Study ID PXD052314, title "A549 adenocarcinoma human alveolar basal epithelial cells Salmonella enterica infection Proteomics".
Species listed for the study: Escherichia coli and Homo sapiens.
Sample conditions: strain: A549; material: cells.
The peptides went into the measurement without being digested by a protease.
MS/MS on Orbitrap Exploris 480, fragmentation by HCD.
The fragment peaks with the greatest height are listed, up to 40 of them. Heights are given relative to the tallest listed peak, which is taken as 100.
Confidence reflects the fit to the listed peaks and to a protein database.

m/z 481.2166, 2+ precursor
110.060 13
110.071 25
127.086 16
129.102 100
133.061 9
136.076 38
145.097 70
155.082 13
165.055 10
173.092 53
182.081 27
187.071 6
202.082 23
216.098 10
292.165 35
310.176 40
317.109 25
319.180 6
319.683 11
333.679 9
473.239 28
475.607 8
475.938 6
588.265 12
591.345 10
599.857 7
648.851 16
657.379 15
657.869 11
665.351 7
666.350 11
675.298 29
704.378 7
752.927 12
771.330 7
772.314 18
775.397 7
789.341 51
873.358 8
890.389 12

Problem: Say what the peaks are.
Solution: 182.081 y1, 310.176 y2, 473.239 y3, 588.265 y4, 675.298 y5, 789.341 y6, 890.389 y7, 173.092 b2, 292.165 y2-H2O, 771.330 y6-H2O, 772.314 y6-NH3, 873.358 y7-NH3, 155.082 b2-H2O, 145.097 a2, 202.082 int. NS, 216.098 int. TN, 317.109 int. NSD, 136.076 immonium Y

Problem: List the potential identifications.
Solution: ATNSDYKY
Confidence: 99%

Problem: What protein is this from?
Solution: Cytosolic purine 5'-nucleotidase (NT5C2, P49902, Homo sapiens), residues 248 to 255.

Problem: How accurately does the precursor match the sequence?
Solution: The mass error is -0.2 ppm, as the calculated m/z is 481.2167.